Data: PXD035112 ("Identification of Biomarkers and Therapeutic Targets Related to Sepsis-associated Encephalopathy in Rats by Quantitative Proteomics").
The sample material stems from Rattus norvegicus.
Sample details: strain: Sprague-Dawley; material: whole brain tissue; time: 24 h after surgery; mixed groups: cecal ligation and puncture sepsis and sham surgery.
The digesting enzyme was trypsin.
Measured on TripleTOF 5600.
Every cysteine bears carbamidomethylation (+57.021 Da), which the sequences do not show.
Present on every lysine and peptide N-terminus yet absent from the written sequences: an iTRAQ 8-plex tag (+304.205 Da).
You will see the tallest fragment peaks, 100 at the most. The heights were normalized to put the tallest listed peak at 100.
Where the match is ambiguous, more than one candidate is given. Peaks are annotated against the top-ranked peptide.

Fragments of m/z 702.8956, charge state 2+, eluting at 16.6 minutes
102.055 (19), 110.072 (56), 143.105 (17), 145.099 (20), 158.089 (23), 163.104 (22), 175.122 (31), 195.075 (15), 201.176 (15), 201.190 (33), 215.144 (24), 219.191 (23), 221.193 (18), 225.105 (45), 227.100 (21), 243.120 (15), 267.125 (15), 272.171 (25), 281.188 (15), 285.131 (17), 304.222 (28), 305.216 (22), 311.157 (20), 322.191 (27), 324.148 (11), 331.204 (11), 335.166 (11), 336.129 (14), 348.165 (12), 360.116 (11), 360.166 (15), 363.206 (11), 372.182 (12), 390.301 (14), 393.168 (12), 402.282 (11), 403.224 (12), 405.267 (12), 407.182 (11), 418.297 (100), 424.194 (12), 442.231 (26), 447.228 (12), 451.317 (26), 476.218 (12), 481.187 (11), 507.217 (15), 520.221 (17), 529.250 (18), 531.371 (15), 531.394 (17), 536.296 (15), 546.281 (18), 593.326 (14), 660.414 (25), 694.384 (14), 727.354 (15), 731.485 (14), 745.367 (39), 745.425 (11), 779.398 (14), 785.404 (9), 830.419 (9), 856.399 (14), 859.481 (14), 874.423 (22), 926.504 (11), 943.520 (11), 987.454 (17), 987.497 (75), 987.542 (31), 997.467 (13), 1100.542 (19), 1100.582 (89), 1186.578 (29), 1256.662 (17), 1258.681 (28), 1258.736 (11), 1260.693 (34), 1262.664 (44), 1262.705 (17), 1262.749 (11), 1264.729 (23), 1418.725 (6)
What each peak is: b1 at 418.297, y8 at 987.497, imm. H at 110.072, y6 at 745.367, y1 at 175.122, y2 at 322.191, int(LEAQ) at 442.231, b3 at 660.414, tag ion at 305.216, y7 at 874.423, imm. E at 102.055, y4 at 546.281, y4-NH3 at 529.250, b2 at 531.371, y6-H2O at 727.354, prec-NH3^2 at 694.384, y7-H2O at 856.399, a1 at 390.301, int(AQSH) at 424.194
Top candidate: LLEAQSHFR (high)
Chemical formula: C56[13C]7H101N18[15N]O17
Calculated monoisotopic mass: 1403.7828 Da
Explained intensity: 32%
Measured neutral mass: 1403.777 Da
Stretches of unproven order: A4-Q5, S6-H7